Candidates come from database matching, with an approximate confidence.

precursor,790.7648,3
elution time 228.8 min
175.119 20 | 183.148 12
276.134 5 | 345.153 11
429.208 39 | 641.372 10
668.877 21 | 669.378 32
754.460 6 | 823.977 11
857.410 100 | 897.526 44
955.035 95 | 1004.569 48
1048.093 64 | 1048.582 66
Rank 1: AGFSVDFQVRPDLAILAIQGPR [0.90]
Chemical formula: C108H172N30O30 | Error: -5.5 ppm | Explained intensity: 54% | Cleavages seen: 8 of 21 | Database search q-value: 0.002 | Organism: Pseudomonas putida | Neutral mass: 2369.273 Da | Order not fixed by the main ion series: A1-F3, Q8-I15, A17-P21
Fragment matches: 175.119 y1, 641.372 y6, 754.460 y7, 823.977 y15²⁺, 897.526 y16²⁺, 955.035 y17²⁺, 1004.569 y18²⁺, 1048.093 y19²⁺, 276.134 b3, 345.153 b4-H2O

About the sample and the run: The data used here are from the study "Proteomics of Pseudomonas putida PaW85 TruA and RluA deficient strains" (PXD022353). The biological source of the sample is Pseudomonas putida KT2440. The study asks how loss of the tRNA pseudouridine synthases TruA or RluA changes the proteome of Pseudomonas putida, in relation to an elevated mutation frequency. Wild-type, truA deletion and rluA deletion strains were grown in three independent cultures each to mid-log phase and compared by label-free whole-cell proteomics. Sample details: strain: PaW85 (KT2440 isogenic); material: whole cells; genotype: truA deletion; medium: M9 glucose + casamino acids; time: mid-log phase. The peptides result from digestion with trypsin. The data come from LTQ Orbitrap XL.